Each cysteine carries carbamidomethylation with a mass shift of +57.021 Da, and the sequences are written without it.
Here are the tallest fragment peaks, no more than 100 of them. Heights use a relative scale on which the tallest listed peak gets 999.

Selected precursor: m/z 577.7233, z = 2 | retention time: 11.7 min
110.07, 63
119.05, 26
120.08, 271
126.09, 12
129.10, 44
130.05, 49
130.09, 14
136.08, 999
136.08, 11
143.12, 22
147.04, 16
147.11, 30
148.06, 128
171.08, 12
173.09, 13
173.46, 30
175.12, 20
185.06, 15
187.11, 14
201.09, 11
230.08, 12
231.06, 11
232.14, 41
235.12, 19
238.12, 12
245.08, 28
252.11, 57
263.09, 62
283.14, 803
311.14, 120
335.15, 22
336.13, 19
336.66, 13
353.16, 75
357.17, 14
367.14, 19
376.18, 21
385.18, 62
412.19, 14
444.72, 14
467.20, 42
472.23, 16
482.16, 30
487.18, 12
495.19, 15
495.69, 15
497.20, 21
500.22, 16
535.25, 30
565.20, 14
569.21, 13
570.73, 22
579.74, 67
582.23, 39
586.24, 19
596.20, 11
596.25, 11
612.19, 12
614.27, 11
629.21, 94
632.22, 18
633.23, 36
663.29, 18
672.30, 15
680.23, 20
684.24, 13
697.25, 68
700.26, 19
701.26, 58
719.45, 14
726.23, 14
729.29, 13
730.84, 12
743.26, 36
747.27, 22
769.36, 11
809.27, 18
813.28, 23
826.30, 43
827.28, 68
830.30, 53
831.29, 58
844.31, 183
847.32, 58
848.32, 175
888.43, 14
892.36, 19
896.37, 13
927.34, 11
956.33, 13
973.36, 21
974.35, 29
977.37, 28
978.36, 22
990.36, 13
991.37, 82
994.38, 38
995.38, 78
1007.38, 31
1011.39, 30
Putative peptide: YFTNHNDDE
Confidence: confident, 99%
Modifications: none | Precursor error: +0.7 ppm | Matched intensity: 67% | Cleavages seen: 7 of 8 | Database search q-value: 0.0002 | Neutral mass: 1153.432 Da
Fragment annotation:
* 136.08 = imm Y
* 283.14 = a2
* 120.08 = imm F
* 844.31 = y7
* 148.06 = y1
* 311.14 = b2
* 629.21 = y5
* 991.37 = y8
* 353.16 = int. TNH
* 827.28 = y7-NH3
* 110.07 = imm H
* 263.09 = y2
* 252.11 = int. NH
* 130.05 = y1-H2O
* 826.30 = y7-H2O
* 467.20 = int. TNHN
* 743.26 = y6
* 1007.38 = b8
* 482.16 = int. HNDD
* 974.35 = y8-NH3
* 245.08 = y2-H2O
* 335.15 = int. TNH-H2O
* 973.36 = y8-H2O
* 892.36 = b7
* 367.14 = int. HND
* 663.29 = b5
* 500.22 = int. FTNH
* 495.69 = b8-H2O++ isotope
* 495.19 = b8-H2O++
* 726.23 = y6-NH3
* 412.19 = b3
* 569.21 = prec-NH3++
* 990.36 = b8-NH3
* 487.18 = y8-H2O++
* 230.08 = int. ND
* 612.19 = y5-NH3
* 231.06 = int. DD

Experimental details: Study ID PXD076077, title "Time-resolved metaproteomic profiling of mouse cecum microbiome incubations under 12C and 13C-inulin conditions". Protein digestion was performed with trypsin. Peptides were fragmented with HCD and the spectra were recorded on Orbitrap Fusion.